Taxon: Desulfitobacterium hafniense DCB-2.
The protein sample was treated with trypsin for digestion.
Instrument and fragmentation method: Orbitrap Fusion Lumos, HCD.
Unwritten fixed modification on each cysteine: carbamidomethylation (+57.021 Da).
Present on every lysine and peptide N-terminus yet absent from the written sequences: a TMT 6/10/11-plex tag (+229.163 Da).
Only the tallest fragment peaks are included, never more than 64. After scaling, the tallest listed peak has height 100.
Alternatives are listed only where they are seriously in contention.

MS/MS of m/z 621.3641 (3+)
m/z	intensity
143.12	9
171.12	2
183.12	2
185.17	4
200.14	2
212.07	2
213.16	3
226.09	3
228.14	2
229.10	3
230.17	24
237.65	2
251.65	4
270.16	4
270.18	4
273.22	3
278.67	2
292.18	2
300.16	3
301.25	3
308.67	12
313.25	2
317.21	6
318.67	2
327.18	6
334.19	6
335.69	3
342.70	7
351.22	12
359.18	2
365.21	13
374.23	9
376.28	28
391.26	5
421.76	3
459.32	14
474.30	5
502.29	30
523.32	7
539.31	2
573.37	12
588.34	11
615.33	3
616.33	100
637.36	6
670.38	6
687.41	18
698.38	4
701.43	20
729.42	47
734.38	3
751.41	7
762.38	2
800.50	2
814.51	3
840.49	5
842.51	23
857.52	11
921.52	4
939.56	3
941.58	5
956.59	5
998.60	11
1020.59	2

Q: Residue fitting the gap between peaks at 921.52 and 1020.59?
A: It works out to 99.07, which fits valine (V) (residue mass 99.07).

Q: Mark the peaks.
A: GI-CO internal at 143.12 | GI internal at 171.12 | LV-CO internal at 185.17 | NI-CO internal at 200.14 | LV internal at 213.16 | NI internal at 228.14 | NN internal at 229.10 | tag ion at 230.17 | LVG internal at 270.18 | b1 at 317.21 | b2 at 374.23 | y1 at 376.28 | y2-CH4SO at 459.32 | a3 at 474.30 | b3 at 502.29 | y2 at 523.32 | y3-CH4SO at 573.37 | a4 at 588.34 | b4 at 616.33 | y3 at 637.36 | y4-CH4SO at 687.41 | a5 at 701.43 | b5 at 729.42 | y4-NH3 at 734.38 | y4 at 751.41 | y5-CH4SO at 800.50 | a6 at 814.51 | b6 at 842.51 | y6-CH4SO at 857.52 | y6 at 921.52 | b7 at 941.58 | y7-CH4SO at 956.59 | b8 at 998.60 | y7 at 1020.59

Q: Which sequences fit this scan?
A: SGQNILVGINNM(ox)K (confidence 99%)

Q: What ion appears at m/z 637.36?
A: Ion y3 is the peak at m/z 637.36: the last 3 residues (NMK), charge 1+.

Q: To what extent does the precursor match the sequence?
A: Theoretical m/z = 621.3572, thus error = +11.1 ppm.

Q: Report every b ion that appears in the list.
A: b1, b2, b3, b4, b5, b6, b7 and b8.